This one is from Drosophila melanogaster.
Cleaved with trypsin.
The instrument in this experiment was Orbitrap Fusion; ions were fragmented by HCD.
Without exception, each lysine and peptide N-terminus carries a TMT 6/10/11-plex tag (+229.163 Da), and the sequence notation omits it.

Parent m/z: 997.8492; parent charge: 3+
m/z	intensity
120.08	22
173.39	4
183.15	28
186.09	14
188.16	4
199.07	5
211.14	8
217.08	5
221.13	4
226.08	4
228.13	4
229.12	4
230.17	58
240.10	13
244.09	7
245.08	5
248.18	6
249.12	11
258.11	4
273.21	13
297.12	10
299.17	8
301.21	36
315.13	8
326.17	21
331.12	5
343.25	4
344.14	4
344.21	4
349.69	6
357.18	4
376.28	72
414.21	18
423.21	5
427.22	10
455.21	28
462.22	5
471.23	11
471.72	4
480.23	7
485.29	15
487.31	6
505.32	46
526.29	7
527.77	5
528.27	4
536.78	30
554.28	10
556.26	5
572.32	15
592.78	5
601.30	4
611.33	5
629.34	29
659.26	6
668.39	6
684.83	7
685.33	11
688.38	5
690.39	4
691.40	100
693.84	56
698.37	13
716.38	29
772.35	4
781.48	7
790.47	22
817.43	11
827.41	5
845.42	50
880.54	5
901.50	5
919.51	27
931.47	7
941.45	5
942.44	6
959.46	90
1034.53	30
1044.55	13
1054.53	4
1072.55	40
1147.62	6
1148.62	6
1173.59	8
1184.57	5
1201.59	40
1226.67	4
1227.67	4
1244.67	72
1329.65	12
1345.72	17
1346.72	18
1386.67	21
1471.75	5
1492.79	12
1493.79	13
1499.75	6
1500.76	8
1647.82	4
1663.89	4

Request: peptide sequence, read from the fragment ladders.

The precursor has m/z 997.8492 and charge 3+, which gives a neutral mass of 2990.526 Da.

y ions: C-terminus first, starting mass water plus a proton (19.018):
y1 376.28: +357.26 = K(+229.16)
y2 505.32: +129.04 = E
y3 691.40: +186.08 = W
y4 790.47: +99.07 = V
y5 919.51: +129.04 = E
y6 1034.53: +115.02 = D
y7 1147.62: +113.09 = L/I
y8 1244.67: +97.05 = P
y9 1345.72: +101.05 = T
y10 1492.79: +147.07 = F
Gap between the last y ion and the whole peptide (MH+): 1498.74 = an unresolved gap

b-ion series, N-terminus onward, starting at 1.007 (a proton):
b1 301.21: +300.20 = A with the terminal +229.16
b3 485.29: +184.08 = maybe P + S; order not shown
b4 572.32: +87.03 = S
b5 629.34: +57.02 = G
b6 716.38: +87.04 = S
b7 845.42: +129.04 = E
b8 959.46: +114.04 = N
b9 1072.55: +113.09 = L/I
b10 1201.59: +129.04 = E
b11 1329.65: +128.06 = Q
b12 1386.67: +57.02 = G
b13 1499.75: +113.08 = L/I

The steps fix A{184.08}SGSENLEQGLFTPLDEVWEK, where a mass stands for residues that they leave open. I and L are not distinguished.

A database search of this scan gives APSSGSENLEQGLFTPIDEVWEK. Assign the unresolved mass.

The gap of 184.08 is PS, calculated 184.085.
Calculated mass 2990.528 Da; observed 2990.526 Da.

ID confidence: 0.99
Marked peaks:
mz,ion
120.08,imm(F)
183.15,int. PI-CO
186.09,int. QG
199.07,int. SE-H2O
211.14,int. PI
217.08,int. SE
221.13,int. FT-CO
226.08,int. EN-H2O
228.13,int. NL
229.12,int. ID
230.17,intact tag
240.10,int. EQ-H2O
244.09,int. EN
245.08,int. DE
249.12,int. FT
258.11,int. EQ
273.21,a1
297.12,int. EQG-H2O
299.17,int. QGL
301.21,b1
315.13,int. EQG
326.17,int. PID
331.12,int. SEN
344.14,int. DEV
357.18,int. ENL
376.28,y1
427.22,int. TPID
455.21,int. PIDE
485.29,b3
487.31,y2-H2O
505.32,y2
554.28,int. PIDEV
572.32,b4
611.33,b5-H2O
629.34,b5
688.38,a6
691.40,y3
698.37,b6-H2O
716.38,b6
790.47,y4
817.43,a7
827.41,b7-H2O
845.42,b7
901.50,y5-H2O
919.51,y5
931.47,a8
941.45,b8-H2O
942.44,b8-NH3
959.46,b8
1034.53,y6
1044.55,a9
1054.53,b9-H2O
1072.55,b9
1147.62,y7
1148.62,y7 M+1
1173.59,y18-NH3^2
1184.57,b10-NH3
1201.59,b10
1226.67,y8-H2O
1227.67,y8-H2O M+1
1244.67,y8
1329.65,b11
1345.72,y9
1346.72,y9 M+1
1386.67,b12
1471.75,a13
1492.79,y10
1493.79,y10 M+1
1499.75,b13
1500.76,b13 M+1